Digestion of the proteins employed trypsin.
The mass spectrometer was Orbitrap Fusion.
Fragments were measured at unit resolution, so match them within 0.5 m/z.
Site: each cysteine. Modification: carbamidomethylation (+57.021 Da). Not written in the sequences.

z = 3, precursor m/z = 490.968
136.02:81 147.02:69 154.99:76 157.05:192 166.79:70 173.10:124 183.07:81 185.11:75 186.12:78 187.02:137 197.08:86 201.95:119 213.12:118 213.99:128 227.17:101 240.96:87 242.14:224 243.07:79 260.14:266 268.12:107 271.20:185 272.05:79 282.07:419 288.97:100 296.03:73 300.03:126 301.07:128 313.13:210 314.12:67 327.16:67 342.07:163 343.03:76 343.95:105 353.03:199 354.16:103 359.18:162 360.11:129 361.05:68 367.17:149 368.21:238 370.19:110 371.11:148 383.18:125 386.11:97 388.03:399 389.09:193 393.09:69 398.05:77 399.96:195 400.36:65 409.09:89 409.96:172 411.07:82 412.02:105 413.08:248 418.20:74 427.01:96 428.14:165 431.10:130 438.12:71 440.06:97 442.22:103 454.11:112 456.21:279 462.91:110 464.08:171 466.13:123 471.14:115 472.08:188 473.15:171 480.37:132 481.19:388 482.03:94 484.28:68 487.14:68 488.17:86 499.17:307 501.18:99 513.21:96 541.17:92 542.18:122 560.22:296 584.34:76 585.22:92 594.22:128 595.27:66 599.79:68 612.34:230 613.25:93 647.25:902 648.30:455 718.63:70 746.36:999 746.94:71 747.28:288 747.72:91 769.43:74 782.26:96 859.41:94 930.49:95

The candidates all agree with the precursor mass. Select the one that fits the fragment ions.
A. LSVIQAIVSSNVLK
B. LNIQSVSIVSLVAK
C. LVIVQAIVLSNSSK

A, sequence LSVIQAIVSSNVLK. Totals of matched b and y ions: 14 for A, 2 for B and 2 for C.

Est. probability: 99%
Peak assignments:
y1: 147.02
y2: 260.14
b3-18: 282.07
b3: 300.03
y3: 359.18
b9^2 or y4-17: 456.21
b5: 541.17
y5-18: 542.18
y5: 560.22
b6-18: 594.22
b6: 612.34
b6 iso1: 613.25
y6: 647.25
y6 iso1: 648.30
y7: 746.36
y8: 859.41
y9: 930.49